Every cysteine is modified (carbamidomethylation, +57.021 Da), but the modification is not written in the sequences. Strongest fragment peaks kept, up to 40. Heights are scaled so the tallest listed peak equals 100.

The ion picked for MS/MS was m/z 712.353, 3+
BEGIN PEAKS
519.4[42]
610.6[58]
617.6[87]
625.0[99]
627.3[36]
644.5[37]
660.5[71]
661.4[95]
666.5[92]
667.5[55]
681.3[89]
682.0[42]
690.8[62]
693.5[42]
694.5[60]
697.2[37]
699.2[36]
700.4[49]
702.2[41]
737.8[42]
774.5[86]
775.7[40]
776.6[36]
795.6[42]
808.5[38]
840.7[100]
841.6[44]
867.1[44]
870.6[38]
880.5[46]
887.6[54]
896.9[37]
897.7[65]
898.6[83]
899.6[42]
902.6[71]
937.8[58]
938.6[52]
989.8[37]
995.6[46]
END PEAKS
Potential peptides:
1. KDEDGNYLVDVILDE(+14.02)AANK (very weak)
2. KDEDGNYLVDVILD(+14.02)EAANK (very weak)
The site of the modification is ambiguous.
Measured neutral mass: 2134.037 Da
Fragment ions for the leading candidate:
BEGIN PEAKS
519.4[42] ?
610.6[58] ?
617.6[87] ?
625.0[99] b11++
627.3[36] ?
644.5[37] ?
660.5[71] ?
661.4[95] y6
666.5[92] ?
667.5[55] ?
681.3[89] ?
682.0[42] ?
690.8[62] ?
693.5[42] ?
694.5[60] ?
697.2[37] ?
699.2[36] ?
700.4[49] ?
702.2[41] ?
737.8[42] ?
774.5[86] y7
775.7[40] ?
776.6[36] ?
795.6[42] b14++
808.5[38] ?
840.7[100] ?
841.6[44] ?
867.1[44] b15++
870.6[38] ?
880.5[46] ?
887.6[54] y8
896.9[37] ?
897.7[65] ?
898.6[83] ?
899.6[42] ?
902.6[71] b16++
937.8[58] ?
938.6[52] ?
989.8[37] ?
995.6[46] ?
END PEAKS

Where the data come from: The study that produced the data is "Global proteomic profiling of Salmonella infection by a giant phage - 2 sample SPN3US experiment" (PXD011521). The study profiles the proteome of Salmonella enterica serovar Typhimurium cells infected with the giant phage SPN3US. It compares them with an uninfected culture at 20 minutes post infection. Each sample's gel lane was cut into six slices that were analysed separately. The enzyme used for digestion was trypsin. Mass spectrometer used: LTQ Orbitrap Velos. The fragment scans are low resolution (about ±0.5 m/z).